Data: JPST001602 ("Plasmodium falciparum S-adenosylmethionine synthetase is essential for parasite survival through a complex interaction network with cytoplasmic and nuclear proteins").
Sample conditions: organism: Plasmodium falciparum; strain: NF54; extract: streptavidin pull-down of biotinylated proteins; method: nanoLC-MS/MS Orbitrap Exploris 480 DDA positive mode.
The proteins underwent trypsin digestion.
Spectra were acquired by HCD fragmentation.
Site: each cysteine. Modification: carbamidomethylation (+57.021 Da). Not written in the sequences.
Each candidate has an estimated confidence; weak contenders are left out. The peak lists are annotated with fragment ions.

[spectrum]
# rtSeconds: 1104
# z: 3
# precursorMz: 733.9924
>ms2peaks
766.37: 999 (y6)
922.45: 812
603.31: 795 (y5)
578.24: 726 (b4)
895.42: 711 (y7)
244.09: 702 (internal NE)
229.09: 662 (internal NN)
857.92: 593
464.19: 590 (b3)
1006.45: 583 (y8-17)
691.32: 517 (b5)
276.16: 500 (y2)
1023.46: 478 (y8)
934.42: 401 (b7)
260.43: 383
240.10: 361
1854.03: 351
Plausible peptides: {"YYHNINEDQQEYNNVEK": "99%"}
Chemical formula: C95H134N26O35; Share of listed intensity explained: 75%; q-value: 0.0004; Order not fixed by the main ion series: Y1-H3, N6-E7, D8-Q9, N13-V15, E16-K17